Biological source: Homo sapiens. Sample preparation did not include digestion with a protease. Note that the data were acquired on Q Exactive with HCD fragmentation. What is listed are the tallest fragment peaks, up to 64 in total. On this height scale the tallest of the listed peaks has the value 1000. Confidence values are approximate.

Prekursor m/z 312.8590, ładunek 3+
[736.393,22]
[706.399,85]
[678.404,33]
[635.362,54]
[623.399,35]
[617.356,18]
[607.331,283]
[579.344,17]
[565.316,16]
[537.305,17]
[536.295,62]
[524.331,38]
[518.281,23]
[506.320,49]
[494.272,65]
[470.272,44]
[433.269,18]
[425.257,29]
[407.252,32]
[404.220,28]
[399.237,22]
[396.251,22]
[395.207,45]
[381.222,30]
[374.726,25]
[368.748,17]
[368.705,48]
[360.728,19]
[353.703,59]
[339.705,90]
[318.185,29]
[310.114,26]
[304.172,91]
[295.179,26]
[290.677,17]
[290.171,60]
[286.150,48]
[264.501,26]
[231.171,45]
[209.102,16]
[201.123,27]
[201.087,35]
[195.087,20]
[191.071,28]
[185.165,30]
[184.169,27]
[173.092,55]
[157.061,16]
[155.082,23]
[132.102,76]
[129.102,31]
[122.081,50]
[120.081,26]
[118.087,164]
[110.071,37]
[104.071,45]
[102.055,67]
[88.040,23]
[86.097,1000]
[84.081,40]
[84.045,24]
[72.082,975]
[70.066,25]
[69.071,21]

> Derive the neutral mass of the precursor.
The calculation (m/z − 1.00728) × 3 returns 935.555 Da.

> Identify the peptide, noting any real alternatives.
{"AEIRHVLV": 0.99}

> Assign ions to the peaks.
imm V = 72.08; imm E-H2O = 84.05; imm L/I = 86.10; imm E = 102.06; imm H = 110.07; y1 = 118.09; a2 = 173.09; b2 = 201.09; y2 = 231.17; b5++ = 304.17; b6++ = 353.70; y6++ = 368.75; internal EIR-H2O = 381.22; internal EIR = 399.24; internal IRH = 407.25; y7++ = 433.27; b4 = 470.27; internal IRHV = 506.32; internal EIRH = 536.30; b5 = 607.33; y5 = 623.40; a6 = 678.40; b6 = 706.40

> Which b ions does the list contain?
b2, b4, b5 and b6.

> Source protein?
Myosin light polypeptide 6 (MYL6, P60660), residues 107 to 114.

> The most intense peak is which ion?
m/z 86.097: imm L/I, the immonium ion of leucine or isoleucine.